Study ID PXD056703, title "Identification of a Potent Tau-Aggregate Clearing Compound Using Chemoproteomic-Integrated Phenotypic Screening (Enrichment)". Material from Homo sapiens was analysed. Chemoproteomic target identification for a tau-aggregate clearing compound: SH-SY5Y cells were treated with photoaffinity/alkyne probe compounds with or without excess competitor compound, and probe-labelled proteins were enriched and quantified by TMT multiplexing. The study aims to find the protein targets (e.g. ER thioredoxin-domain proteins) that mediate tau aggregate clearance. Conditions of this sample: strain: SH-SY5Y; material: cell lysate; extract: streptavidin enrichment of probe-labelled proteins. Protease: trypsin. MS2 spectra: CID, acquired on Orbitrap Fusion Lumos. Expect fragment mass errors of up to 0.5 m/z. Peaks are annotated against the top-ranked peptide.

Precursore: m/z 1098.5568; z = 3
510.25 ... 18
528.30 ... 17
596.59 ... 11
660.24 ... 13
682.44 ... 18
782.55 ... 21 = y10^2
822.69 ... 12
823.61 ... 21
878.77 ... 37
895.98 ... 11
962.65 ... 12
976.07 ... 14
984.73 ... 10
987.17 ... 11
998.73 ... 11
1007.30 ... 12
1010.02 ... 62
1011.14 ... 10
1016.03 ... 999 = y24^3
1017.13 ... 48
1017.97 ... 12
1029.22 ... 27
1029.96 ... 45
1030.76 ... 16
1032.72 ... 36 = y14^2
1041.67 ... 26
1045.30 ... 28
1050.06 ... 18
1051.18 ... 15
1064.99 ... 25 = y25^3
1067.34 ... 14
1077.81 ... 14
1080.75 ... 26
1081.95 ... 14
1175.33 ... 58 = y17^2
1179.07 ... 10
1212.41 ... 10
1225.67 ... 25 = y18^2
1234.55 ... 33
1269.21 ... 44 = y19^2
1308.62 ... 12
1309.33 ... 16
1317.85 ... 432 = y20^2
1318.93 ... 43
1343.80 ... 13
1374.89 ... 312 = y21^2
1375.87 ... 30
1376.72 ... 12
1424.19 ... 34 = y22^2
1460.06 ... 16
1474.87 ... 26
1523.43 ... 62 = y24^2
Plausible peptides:
1. TFPTVNPSTGEVIC[Carbamidomethyl]QVAEGDK[TMT6plex]EDVDK[TMT6plex] | 99%
Modifications: carbamidomethylation on C14, a TMT 6/10/11-plex tag on K21 and a TMT 6/10/11-plex tag on K26; Formula: C136[13C]8H231N33[15N]2O50S; Calculated monoisotopic mass: 3292.6539 Da; Mass error: -1.6 ppm; Share of listed intensity explained: 71%; Cleavages seen: 10 of 25; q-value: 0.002; Protein match: Aldehyde dehydrogenase, mitochondrial (ALDH2, P05091); Species: Homo sapiens; Precursor neutral mass: 3292.649 Da